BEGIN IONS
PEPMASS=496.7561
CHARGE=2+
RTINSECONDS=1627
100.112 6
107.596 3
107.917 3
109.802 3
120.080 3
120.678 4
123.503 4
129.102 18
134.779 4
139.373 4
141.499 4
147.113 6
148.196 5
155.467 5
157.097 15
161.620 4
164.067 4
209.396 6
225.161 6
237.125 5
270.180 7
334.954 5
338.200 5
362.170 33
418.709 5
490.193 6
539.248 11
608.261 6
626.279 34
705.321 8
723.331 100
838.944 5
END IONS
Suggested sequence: GVIPSSW[Dioxidation]SK (confidence 0.85)
Mods: dioxidation on W7
Formula: C44H69N11O15
Calculated mass: 991.4975 Da
Share of listed intensity explained: 74%
Organism: Flavobacterium johnsoniae
Residues whose order the peaks leave open: G1-V2, S6-S8
Interpreted peaks:
y6 723.331
y5 626.279
y6++ 362.170
a2 129.102
b2 157.097
y4 539.248
y6-H2O 705.321
b3 270.180
int. PSSW[Dioxidation] 490.193
y1 147.113
y5-H2O 608.261
y7++ 418.709

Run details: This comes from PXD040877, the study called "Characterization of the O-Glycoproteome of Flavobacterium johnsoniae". Origin (species): Flavobacterium johnsoniae UW101. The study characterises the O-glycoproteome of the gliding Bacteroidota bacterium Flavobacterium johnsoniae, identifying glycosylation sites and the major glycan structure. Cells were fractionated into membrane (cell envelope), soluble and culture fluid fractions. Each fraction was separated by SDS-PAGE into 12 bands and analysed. Conditions of this sample: strain: UW101; extract: SDS-PAGE gel bands, trypsin digest. Peptides were produced with trypsin as the protease. These spectra were measured on Orbitrap Fusion Lumos.